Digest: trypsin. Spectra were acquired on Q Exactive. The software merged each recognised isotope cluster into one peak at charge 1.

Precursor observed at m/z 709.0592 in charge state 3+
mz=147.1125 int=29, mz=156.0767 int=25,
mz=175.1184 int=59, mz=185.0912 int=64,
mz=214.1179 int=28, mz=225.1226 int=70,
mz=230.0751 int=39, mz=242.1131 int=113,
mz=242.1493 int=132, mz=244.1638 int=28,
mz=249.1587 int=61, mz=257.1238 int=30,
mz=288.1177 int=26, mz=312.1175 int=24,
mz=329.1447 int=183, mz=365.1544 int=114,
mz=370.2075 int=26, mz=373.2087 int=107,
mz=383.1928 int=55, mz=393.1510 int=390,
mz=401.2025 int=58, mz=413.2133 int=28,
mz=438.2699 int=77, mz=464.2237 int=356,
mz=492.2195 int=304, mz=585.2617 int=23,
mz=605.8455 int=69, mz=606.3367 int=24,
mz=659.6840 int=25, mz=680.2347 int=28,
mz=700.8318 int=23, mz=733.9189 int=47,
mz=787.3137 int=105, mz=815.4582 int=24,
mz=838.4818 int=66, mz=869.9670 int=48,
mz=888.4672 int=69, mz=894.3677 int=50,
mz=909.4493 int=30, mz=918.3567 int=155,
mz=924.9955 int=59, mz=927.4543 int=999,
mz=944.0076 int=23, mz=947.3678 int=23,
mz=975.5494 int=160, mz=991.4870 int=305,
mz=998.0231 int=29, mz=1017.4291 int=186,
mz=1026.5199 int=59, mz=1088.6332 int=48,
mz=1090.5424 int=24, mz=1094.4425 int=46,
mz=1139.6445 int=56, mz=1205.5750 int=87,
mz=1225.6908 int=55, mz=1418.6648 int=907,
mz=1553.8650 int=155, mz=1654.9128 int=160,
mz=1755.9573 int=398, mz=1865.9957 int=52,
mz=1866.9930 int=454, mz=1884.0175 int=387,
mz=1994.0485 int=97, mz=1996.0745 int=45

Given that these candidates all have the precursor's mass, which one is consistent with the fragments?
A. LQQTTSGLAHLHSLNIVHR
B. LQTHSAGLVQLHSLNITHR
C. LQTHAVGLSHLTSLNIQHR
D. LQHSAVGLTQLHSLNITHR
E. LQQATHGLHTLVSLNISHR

LQQTTSGLAHLHSLNIVHR, listed as A.

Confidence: confident, 99%
Matched peaks: 175.1184 is y1 +R, 838.4818 is y7, 975.5494 is y8 +H, 1088.6332 is y9 +L, 1225.6908 is y10 +H, 733.9189 is y13^2+ +GLA, 1553.8650 is y14 +S, 1654.9128 is y15 +T, 1755.9573 is y16 +T, 1884.0175 is y17 +Q, 242.1493 is b2 +LQ, 370.2075 is b3 +Q, 869.9670 is y16-NH3^2+, 1865.9957 is y17-H2O, 1866.9930 is y17-NH3, 1994.0485 is y18-H2O, 998.0231 is y18-NH3^2+, 225.1226 is b2-NH3